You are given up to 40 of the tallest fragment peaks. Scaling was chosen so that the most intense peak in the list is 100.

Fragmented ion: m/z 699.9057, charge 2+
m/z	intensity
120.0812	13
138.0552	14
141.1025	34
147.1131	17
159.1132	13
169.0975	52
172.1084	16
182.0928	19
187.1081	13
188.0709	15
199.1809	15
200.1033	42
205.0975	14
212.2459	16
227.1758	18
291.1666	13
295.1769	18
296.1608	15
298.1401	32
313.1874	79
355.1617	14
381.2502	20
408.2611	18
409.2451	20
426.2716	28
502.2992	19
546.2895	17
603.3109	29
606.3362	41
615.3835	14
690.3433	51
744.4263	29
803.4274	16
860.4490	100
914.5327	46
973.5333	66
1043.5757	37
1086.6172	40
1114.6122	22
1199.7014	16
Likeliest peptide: QAIIIGISGPSASGK - confident
Modifications: none
Formula: C61H107N17O20
Bond coverage: 10 of 14
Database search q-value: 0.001
Observed mass: 1397.797 Da
Assigned peaks: y1 +K at 147.1131, y3 +SG at 291.1666, y6 +PSA at 546.2895, y7 +G at 603.3109, y8 +S at 690.3433, y9 +I at 803.4274, y10 +G at 860.4490, y11 +I at 973.5333, y12 +I at 1086.6172, y13 +I at 1199.7014, b2 +QA at 200.1033, b3 +I at 313.1874, b4 +I at 426.2716, y2-NH3 at 187.1081, b2-H2O at 182.0928, b3-H2O at 295.1769, b3-NH3 at 296.1608, b4-H2O at 408.2611, b4-NH3 at 409.2451, a2 at 172.1084, int. II-CO at 199.1809, int. II at 227.1758
Looks chimeric with: VSPAEGIEINLQK, 2+, precursor 699.39. Ions: y4 at 502.2992, y5 at 615.3835, y6 at 744.4263, y8 at 914.5327, y9 at 1043.5757, y10 at 1114.6122

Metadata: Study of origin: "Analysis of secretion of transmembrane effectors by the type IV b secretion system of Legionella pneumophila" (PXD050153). The sample under study is from Legionella pneumophila. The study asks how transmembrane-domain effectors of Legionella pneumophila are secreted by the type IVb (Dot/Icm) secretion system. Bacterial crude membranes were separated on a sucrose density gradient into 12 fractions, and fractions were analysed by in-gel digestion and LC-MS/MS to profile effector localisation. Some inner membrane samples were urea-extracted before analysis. Cleaved with trypsin. The instrument in this experiment was Q Exactive; ions were fragmented by HCD.